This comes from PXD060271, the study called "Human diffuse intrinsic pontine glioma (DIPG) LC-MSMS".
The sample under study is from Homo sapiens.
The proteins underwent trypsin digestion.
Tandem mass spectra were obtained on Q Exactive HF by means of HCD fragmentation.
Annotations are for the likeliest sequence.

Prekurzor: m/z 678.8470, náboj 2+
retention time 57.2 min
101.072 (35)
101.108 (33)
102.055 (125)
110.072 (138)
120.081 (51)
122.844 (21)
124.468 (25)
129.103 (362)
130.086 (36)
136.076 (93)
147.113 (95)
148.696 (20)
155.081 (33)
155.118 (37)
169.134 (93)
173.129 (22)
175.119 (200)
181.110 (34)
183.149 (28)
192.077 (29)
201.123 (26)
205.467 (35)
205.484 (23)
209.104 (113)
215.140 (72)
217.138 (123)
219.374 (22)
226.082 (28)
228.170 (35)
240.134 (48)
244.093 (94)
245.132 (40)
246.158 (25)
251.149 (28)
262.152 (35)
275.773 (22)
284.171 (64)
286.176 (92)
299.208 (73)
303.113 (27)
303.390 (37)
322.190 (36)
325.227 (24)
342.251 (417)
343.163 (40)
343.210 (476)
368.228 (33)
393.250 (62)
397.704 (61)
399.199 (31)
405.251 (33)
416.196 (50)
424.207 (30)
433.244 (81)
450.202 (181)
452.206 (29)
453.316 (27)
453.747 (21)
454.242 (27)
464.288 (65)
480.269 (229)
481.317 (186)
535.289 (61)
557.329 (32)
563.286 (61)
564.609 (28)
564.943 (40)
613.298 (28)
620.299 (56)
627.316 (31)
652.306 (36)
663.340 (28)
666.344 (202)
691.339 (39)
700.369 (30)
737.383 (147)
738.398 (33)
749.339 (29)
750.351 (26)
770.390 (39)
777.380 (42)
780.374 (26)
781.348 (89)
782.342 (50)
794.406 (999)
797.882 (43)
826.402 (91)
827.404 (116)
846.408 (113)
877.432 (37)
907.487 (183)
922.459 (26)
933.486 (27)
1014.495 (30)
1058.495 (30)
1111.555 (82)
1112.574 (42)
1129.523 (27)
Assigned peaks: a1 (101.108); Imm-H (110.072); y1 (175.119); b2 (228.170); y2 (246.158); b3 (299.208); y3 (343.210); y7(2+) (397.704); b4 (450.202); internal GAWH (452.206); y8(2+) (454.242); y4 (480.269); a5 (535.289); b5 (563.286); b6 (620.299); y5 (666.344); b7 (691.339); y6 (737.383); y7-NH3 (777.380); y7 (794.406); b8 (877.432); y8 (907.487); b9 (1014.495); y9 (1058.495); b10 (1111.555); y10 (1129.523)
Proposed peptide: KVAC(triox)IGAWHPAR 90%
Elemental formula: C59H93N19O16S
Calculated monoisotopic mass: 1355.6768 Da
Precursor error: +1.9 ppm
Share of listed intensity explained: 45%
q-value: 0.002
Precursor neutral mass: 1355.679 Da
Order not fixed by the main ion series: K1-V2